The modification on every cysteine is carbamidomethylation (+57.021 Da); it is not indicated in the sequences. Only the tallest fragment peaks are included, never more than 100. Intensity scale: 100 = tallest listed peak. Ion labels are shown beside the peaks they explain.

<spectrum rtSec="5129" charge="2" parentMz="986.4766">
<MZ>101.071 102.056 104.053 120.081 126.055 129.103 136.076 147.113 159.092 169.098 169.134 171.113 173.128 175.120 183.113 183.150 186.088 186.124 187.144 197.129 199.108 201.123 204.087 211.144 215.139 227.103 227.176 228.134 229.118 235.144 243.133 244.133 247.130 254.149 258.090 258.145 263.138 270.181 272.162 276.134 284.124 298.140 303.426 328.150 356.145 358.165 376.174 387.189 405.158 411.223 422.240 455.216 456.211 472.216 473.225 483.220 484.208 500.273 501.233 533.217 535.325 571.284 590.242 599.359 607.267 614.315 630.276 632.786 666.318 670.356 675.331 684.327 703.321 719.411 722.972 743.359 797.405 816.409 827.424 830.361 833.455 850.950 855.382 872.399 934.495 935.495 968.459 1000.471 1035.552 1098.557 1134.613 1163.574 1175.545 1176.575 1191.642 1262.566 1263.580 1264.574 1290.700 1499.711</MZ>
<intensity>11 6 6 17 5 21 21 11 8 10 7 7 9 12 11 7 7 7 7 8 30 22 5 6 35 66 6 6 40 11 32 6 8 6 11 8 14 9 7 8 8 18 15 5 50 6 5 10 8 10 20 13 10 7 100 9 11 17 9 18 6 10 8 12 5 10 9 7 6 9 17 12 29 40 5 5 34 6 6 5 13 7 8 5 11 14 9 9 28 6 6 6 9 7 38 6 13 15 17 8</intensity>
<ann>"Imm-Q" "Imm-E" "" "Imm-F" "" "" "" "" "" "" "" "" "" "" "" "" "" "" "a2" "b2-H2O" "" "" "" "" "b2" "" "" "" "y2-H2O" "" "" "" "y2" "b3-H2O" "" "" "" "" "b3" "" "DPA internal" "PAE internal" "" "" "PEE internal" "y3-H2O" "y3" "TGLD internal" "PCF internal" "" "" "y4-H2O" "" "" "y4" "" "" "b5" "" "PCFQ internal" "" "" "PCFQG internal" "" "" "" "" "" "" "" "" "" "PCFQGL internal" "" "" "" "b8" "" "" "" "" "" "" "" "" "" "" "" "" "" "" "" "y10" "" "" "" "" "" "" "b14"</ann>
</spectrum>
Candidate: ITGLDPAEPCFQGLPEEV
Match confidence: highly likely
Next best: n/a
Bond coverage: 7 of 17 | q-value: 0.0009 | Protein match: Pancreatic lipase-related protein 2 (Pnliprp2, P17892) | Protein's organism: Mus musculus | Order not shown by the fragments: I1-T2, L4-D5, P6-E8, P9-L14, E17-V18

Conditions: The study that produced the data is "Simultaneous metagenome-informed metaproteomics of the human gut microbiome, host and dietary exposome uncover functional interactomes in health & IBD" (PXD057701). Organisms in this study: Homo sapiens and Mus musculus. Enzyme used for proteolysis: trypsin. How were the ions fragmented? By HCD.